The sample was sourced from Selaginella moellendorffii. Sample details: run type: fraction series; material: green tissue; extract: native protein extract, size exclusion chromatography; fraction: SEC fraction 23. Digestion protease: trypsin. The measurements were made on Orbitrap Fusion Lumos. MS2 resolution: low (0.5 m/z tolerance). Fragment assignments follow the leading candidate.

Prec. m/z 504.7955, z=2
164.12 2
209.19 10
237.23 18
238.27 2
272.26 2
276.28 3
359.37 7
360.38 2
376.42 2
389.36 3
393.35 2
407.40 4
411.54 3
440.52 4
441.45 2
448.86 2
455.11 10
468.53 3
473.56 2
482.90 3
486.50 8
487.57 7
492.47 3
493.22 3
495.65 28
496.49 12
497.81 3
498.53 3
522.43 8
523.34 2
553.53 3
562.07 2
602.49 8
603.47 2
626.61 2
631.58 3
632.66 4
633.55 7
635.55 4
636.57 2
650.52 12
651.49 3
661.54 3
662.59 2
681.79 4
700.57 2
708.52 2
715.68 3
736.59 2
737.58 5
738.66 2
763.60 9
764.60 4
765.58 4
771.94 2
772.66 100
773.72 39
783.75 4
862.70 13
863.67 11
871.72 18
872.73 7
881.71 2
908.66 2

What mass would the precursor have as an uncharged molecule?
1007.576 Da, from (m/z − 1.00728) × 2.

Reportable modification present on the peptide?
No.

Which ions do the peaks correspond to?
772.66 -> y8 | 773.72 -> y8 13C | 237.23 -> b2 | 871.72 -> y9 | 862.70 -> b9 | 650.52 -> b7 | 209.19 -> a2 | 763.60 -> b8 | 602.49 -> y6 | 872.73 -> y9 13C | 359.37 -> y3 | 407.40 -> b4 | 764.60 -> b8 13C | 389.36 -> b4-18 | 651.49 -> b7 13C | 715.68 -> y7 | 276.28 -> b3-18 | 603.47 -> y6 13C | 360.38 -> y3 13C

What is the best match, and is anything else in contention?
HVGLGADLVK
Chance of being right: 0.99

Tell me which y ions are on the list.
y3, y6, y7, y8 and y9.

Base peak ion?
The identity of the m/z 772.66 peak is y8: the last 8 residues (GLGADLVK), charge 1+.

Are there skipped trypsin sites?
Zero missed sites.